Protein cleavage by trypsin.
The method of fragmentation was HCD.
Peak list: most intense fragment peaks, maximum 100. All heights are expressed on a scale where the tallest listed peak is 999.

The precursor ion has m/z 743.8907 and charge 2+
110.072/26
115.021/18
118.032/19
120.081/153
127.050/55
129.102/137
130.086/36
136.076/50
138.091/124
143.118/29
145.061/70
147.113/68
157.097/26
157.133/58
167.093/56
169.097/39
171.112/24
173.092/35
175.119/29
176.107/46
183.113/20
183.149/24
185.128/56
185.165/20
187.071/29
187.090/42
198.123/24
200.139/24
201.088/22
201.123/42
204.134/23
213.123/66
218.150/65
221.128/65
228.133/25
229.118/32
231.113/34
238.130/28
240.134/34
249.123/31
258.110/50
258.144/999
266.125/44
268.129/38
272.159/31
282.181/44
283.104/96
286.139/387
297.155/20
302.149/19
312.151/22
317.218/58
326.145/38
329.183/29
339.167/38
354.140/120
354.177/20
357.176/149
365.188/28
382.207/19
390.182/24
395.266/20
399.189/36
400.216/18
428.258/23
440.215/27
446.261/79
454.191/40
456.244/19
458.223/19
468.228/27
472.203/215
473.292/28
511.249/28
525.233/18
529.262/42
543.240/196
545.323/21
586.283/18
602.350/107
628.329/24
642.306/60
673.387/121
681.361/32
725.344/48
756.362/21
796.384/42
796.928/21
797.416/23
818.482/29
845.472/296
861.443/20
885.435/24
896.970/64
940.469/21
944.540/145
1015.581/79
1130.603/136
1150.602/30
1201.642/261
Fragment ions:
y1 +K 147.113
y2 +A 218.150
y3 +V 317.218
y4 +E 446.261
y5 +V 545.323
y6 +G 602.350
y7 +A 673.387
y9 +TA 845.472
y10 +V 944.540
y11 +A 1015.581
y12 +D 1130.603
y13 +A 1201.642
b2 +[Carbamidomethyl]-DI 286.139
b3 +A 357.176
b4 +D 472.203
b5 +A 543.240
b6 +V 642.306
b9 +TAA 885.435
y1-18 129.102
y1-17 130.086
y2-18 200.139
y2-17 201.123
b2-18 268.129
b3-18 339.167
b4-18 454.191
b5-18 525.233
b7-18 725.344
b8-18 796.384
a1 145.061
a2 258.144
a3 329.183
int. AV-28 143.118
int. GV 157.097
int. IA-28 157.133
int. AV 171.112
int. TA 173.092
int. IA 185.128
int. AD 187.071
int. AGV 228.133
int. VE 229.118
int. ADA 258.110
int. AVT 272.159
Peptide: [Carbamidomethyl]-DIADAVTAAGVEVAK
Estimated confidence: tentative, 40%
Could also be: D[Carbamidomethyl]IADAVTAAGVEVAK, speculative, 30%